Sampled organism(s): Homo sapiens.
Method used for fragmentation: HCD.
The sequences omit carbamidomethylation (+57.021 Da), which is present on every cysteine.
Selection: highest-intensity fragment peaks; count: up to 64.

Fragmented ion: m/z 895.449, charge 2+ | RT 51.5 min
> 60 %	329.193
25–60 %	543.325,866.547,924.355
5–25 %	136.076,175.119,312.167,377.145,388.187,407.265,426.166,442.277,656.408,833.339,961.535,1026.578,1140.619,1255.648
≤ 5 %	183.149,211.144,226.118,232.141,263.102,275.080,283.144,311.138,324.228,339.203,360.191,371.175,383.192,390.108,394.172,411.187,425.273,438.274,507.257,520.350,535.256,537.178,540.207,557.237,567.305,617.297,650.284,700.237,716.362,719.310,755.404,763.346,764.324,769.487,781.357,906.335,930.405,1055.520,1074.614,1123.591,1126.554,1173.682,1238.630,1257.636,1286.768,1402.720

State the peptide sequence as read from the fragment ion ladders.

The 2+ precursor at m/z 895.449 corresponds to a neutral mass of 1788.883 Da.

The y ladder begins at 19.018 (water plus a proton) and is read from the C-terminus:
y1 175.119: +156.101 = R
y2 232.141: +57.022 = G
y3 329.193: +97.052 = P
y4 442.277: +113.084 = L/I
y5 543.325: +101.048 = T
y6 656.408: +113.083 = L/I
y7 769.487: +113.079 = L/I
y8 866.547: +97.060 = P
y9 1026.578: +160.031 = C(+57.02)
y10 1140.619: +114.041 = N
y11 1255.648: +115.029 = D
y12 1402.720: +147.072 = F
From the end of the y ladder to the whole peptide (MH+): 387.17 = an unresolved gap

Take a proton (1.007) as the start and read the b series from the N-terminus:
b 388.187: +387.180 = an unresolved gap
b 535.256: +147.069 = F
b 650.284: +115.028 = D
b 764.324: +114.040 = N
b 924.355: +160.031 = C(+57.02)

Combined: [387.180]FDNCPLLTLPGR. These steps give only the mass of each gap. I and L are not distinguished.

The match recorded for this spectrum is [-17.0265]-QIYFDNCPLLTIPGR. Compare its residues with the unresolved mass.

[-17.0265]-QIY weighs 387.179, for the gap of 387.180.
The whole peptide comes to 1788.887 Da, against 1788.883 measured.

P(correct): 99%
Matched peaks: 136.076 = imm(Y), 175.119 = y1+, 183.149 = PL-CO internal, 211.144 = PL internal, 232.141 = y2+, 263.102 = FD internal, 275.080 = NC internal, 283.144 = YF-CO internal, 311.138 = YF internal, 312.167 = y3-NH3+, 324.228 = PLL internal, 329.193 = y3+, 360.191 = a3+, 371.175 = CPL internal, 377.145 = FDN internal, 388.187 = b3+, 390.108 = DNC internal, 425.273 = PLLT internal, 426.166 = YFD internal, 442.277 = y4+, 507.257 = a4+, 535.256 = b4+, 537.178 = FDNC internal, 540.207 = YFDN internal, 543.325 = y5+, 650.284 = b5+, 656.408 = y6+, 764.324 = b6+, 769.487 = y7+, 866.547 = y8+, 924.355 = b7+, 1026.578 = y9+, 1123.591 = y10-NH3+, 1140.619 = y10+, 1238.630 = y11-NH3+, 1255.648 = y11+, 1402.720 = y12+